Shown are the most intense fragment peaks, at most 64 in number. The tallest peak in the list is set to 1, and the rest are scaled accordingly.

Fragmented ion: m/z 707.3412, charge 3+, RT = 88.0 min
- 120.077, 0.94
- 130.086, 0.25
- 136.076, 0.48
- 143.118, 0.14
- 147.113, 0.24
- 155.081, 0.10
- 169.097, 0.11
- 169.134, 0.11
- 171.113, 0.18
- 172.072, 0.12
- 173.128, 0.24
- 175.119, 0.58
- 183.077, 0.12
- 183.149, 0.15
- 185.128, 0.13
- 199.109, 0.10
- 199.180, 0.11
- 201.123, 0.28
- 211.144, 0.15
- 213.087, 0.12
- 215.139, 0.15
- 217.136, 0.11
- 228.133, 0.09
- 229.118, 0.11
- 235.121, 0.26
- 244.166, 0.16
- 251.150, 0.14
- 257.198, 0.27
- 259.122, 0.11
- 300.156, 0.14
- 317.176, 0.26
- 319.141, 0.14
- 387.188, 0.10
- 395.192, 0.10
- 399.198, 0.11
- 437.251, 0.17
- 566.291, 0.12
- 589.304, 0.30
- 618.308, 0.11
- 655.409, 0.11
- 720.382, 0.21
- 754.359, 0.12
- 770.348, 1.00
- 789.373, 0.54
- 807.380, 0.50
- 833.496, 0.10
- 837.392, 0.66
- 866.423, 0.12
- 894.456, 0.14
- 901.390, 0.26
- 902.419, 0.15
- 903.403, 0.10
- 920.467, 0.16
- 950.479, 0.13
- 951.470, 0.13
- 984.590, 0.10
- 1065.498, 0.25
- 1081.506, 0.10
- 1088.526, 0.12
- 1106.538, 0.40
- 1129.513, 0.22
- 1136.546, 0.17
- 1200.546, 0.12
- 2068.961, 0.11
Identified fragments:
175.119 → y1
437.251 → y3
566.291 → y4
770.348 → y6
901.390 → y7
1129.513 → y9
1200.546 → y10
235.121 → b2
589.304 → b6
807.380 → b8
920.467 → b9
1106.538 → b11
837.392 → y7-CH4SO
950.479 → y8-CH4SO
1065.498 → y9-CH4SO
1136.546 → y10-CH4SO
789.373 → b8-H2O
395.192 → b8-H2O++
1088.526 → b11-H2O
300.156 → internal IAD
387.188 → internal SIAD
136.076 → Y immonium
Putative peptide: HPSGPLMSIADLMGM(+15.99)EYVR - leaning, 70%; else HPSGPLMSIADLM(+15.99)GMEYVR - doubtful, 25%
The doubt is over which residue is modified.
Protein: Ammonia monooxygenase (MELA_02442, A0A564ZNC4)
Taxon: Candidatus Methylomirabilis

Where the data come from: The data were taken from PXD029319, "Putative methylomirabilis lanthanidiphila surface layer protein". The analysed material came from Candidatus Methylomirabilis lanthanidiphila. Sample details: material: enriched S-layer patches from bioreactor enrichment culture; medium: nitrite mineral medium with methane; extract: S-layer enrichment (SDS boiling, ultracentrifugation). Cleaved with trypsin. Data acquired on Q Exactive.